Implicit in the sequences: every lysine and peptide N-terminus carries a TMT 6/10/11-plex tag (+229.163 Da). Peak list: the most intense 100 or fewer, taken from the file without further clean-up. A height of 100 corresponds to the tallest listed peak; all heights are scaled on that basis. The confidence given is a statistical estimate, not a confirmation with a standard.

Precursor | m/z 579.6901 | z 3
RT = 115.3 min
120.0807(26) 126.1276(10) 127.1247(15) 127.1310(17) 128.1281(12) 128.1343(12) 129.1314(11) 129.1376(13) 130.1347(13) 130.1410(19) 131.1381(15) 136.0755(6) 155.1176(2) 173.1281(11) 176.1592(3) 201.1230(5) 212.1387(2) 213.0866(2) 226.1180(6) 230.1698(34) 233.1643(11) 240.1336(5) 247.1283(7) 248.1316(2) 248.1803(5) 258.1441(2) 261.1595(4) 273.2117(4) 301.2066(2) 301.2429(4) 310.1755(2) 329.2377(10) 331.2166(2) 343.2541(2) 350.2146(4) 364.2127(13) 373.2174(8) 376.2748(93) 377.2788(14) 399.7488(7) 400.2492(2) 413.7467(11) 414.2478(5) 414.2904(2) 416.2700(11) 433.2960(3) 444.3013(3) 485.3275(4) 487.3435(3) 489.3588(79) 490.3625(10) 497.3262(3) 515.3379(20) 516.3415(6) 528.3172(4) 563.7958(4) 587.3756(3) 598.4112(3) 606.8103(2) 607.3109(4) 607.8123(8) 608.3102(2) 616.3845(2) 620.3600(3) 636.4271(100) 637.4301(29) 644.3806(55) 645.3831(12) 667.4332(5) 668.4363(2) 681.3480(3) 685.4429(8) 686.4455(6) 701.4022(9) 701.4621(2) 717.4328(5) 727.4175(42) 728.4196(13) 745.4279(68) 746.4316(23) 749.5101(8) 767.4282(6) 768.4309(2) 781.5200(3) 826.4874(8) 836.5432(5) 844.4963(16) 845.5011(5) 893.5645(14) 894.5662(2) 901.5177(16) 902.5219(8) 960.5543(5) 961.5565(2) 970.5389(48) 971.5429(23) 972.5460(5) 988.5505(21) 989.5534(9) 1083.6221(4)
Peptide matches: {"VSVETVGSIFIK": "99%"}
Mods: only the fixed ones | Theoretical neutral mass: 1736.0490 Da | Precursor mass error: -0.3 ppm | Bonds covered: 11 of 11 | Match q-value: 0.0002 | Measured neutral mass: 1736.048 Da
Identified fragments: y3+ 636.4271; y1+ 376.2748; y2+ 489.3588; b5+ 745.4279; b4+ 644.3806; b8-H2O+ 970.5389; b5-H2O+ 727.4175; whole tag 230.1698; y3+ 13C 637.4301; imm(F) 120.0807; b5+ 13C 746.4316; b8-H2O+ 13C 971.5429; b8+ 988.5505; b3+ 515.3379; tag reporter 130.1410; tag reporter 127.1310; b6+ 844.4963; b7+ 901.5177; tag reporter 131.1381; tag reporter 127.1247; y1+ 13C 377.2788; y6+ 893.5645; tag reporter 129.1376; b5-H2O+ 13C 728.4196; tag reporter 130.1347; b4+ 13C 645.3831; tag reporter 128.1281; tag reporter 128.1343; int. IF-CO 233.1643; tag reporter 129.1314; b2+ 416.2700; int. TV-CO 173.1281; tag reporter 126.1276; y2+ 13C 490.3625; b1+ 329.2377; b8+ 13C 989.5534; b6-H2O+ 826.4874; b7+ 13C 902.5219; y4+ 749.5101; b3+ 13C 516.3415; b6+ 13C 845.5011; y5+ 836.5432; a8+ 960.5543; a5+ 717.4328; int. TV 201.1230; b8-H2O+ 13C2 972.5460; int. TVG-H2O 240.1336; a1+ 301.2429; b9-H2O+ 1083.6221; int. IF 261.1595; b3-H2O+ 497.3262; a3+ 487.3435; a4+ 616.3845; a8+ 13C 961.5565; int. TVG 258.1441; y6+ 13C 894.5662

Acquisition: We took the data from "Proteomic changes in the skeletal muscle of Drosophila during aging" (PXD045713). Sample origin: Drosophila melanogaster. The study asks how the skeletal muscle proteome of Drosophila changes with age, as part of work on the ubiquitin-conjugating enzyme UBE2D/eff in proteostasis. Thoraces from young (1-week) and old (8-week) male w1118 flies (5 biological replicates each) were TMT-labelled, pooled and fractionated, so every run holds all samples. Conditions of this sample: run type: fraction series; strain: w1118; material: thorax (skeletal muscle), male; mixed conditions: age 1 week and 8 weeks; fraction: 10. The proteins underwent trypsin digestion. Spectra were acquired by HCD fragmentation; the instrument was Orbitrap Fusion.